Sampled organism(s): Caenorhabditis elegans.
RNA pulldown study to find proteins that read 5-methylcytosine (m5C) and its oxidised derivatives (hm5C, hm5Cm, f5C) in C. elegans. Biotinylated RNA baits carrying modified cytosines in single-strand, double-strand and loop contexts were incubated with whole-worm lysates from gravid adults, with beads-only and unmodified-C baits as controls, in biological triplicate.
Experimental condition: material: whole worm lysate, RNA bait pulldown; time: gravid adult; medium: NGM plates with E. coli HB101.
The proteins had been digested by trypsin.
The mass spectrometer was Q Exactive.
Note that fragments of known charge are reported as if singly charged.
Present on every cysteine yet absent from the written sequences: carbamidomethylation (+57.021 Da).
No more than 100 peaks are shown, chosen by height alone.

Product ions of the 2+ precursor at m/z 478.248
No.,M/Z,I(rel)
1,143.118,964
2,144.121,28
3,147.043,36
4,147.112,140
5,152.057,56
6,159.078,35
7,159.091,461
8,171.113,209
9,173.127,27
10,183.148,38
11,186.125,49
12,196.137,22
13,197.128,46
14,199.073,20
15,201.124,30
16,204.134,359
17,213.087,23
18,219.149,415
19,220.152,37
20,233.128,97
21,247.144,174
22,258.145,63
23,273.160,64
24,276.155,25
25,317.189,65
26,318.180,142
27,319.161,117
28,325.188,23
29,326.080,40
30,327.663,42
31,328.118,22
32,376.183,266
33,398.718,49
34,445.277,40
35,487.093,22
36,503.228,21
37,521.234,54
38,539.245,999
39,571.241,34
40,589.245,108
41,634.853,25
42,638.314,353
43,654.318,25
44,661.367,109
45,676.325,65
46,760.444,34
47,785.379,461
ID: GIFVYGDGK
Confidence: confident
Mods: none
Molecular formula: C45H66N10O13
Intensity explained: 73%
Backbone bonds with an ion: 7 of 8
Protein: Trifunctional enzyme subunit alpha, mitochondrial (ech-1.2, Q9GYT0)
Residues: 652-660
Taxon: Caenorhabditis elegans
Peak assignments: 143.118 [a2]; 144.121 [a2 M+1]; 147.112 [y1]; 171.113 [b2]; 186.125 [y2-H2O]; 204.134 [y2]; 219.149 [internal-FV-CO]; 220.152 [internal-FV-CO M+1]; 247.144 [internal-FV]; 318.180 [b3]; 319.161 [y3]; 376.183 [y4]; 521.234 [y5-H2O]; 539.245 [y5]; 638.314 [y6]; 785.379 [y7]